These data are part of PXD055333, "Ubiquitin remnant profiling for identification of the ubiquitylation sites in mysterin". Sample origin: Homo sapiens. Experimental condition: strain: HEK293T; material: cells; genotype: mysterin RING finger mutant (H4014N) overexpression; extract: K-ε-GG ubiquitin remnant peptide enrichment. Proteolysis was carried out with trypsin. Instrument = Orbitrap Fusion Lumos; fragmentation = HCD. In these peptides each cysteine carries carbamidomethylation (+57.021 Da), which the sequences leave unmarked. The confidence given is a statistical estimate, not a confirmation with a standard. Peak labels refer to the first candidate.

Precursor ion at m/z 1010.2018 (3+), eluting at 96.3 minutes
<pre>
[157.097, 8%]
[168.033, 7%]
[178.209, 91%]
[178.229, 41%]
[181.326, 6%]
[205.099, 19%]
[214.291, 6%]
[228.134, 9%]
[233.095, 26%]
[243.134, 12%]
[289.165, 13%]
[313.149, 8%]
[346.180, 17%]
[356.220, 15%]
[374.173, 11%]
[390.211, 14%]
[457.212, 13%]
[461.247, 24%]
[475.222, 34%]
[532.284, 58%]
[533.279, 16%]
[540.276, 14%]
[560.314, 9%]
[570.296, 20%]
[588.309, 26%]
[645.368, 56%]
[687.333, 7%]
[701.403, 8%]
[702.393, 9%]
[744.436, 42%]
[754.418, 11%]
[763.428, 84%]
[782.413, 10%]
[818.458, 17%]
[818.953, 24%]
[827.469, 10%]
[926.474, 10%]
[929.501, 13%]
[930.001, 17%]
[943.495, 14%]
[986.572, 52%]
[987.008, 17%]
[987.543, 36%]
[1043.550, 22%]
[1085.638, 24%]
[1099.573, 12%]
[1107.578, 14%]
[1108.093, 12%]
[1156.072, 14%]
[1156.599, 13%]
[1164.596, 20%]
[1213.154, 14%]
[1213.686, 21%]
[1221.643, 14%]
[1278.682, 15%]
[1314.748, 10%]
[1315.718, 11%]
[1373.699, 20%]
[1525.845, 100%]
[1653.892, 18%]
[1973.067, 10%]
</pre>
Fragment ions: [(289.165, "y2 +NR"), (390.211, "y3 +T"), (461.247, "y4 +A"), (532.284, "y5 +A"), (645.368, "y6 +I"), (744.436, "y7 +V"), (986.572, "y8 +K(+114.04)"), (1085.638, "y9 +V"), (1213.686, "y10 +Q"), (1314.748, "y11 +T"), (1525.845, "y13 +PN"), (763.428, "y13++"), (1653.892, "y14 +Q"), (827.469, "y14++"), (929.501, "y16++ +GF"), (987.008, "y17++ +D"), (1043.550, "y18++ +L"), (1107.578, "y19++ +Q"), (1164.596, "y20++ +N"), (233.095, "b2 +TM"), (346.180, "b3 +L"), (475.222, "b4 +E"), (588.309, "b5 +L"), (701.403, "b6 +L"), (943.495, "b8 +NQ"), (754.418, "y13-H2O++"), (818.458, "y14-H2O++"), (818.953, "y14-NH3++"), (1156.072, "y20-NH3++"), (457.212, "b4-H2O"), (570.296, "b5-H2O"), (926.474, "b8-NH3"), (205.099, "a2"), (560.314, "a5"), (228.134, "internal-LN"), (243.134, "internal-LE"), (313.149, "internal-PNT"), (356.220, "internal-LEL"), (374.173, "internal-MLE"), (540.276, "internal-PNTQV"), (782.413, "internal-PNTQVK(+114.04)"), (930.001, "y16++ isotope")]
Peptide: TMLELLNQLDGFQPNTQVK(+114.04)VIAATNR (99%)
Elemental formula: C131H218N38O42S | Theoretical neutral mass: 3027.5812 Da | Error: +0.8 ppm | Protein match: 26S proteasome regulatory subunit 6A (PSMC3, P17980) | Measured neutral mass: 3027.584 Da